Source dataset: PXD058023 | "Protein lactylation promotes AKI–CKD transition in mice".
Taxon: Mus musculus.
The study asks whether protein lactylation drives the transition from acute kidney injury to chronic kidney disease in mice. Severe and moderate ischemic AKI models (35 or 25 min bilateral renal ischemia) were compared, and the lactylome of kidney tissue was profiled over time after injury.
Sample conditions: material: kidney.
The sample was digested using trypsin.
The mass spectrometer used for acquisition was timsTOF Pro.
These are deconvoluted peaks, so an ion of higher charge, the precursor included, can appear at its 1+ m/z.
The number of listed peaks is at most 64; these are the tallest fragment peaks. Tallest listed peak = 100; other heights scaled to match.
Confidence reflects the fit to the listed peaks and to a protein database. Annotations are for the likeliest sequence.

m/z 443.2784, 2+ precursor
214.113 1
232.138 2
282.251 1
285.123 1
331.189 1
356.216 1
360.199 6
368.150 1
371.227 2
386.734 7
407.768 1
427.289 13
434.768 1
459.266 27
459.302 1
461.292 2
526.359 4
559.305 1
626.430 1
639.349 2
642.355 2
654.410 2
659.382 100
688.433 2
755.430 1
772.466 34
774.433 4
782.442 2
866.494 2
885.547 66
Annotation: 232.138 y2, 360.199 y3, 386.734 y6^2, 427.289 b3, 434.768 precursor-17^2, 459.266 y4, 526.359 b4, 642.355 y5-17, 654.410 b5, 659.382 y5, 755.430 y6-17, 772.466 y6, 885.547 precursor
Candidate: ILK[Lactyl]VQGR (0.75); or something else (0.25)
Precursor neutral mass: 884.542 Da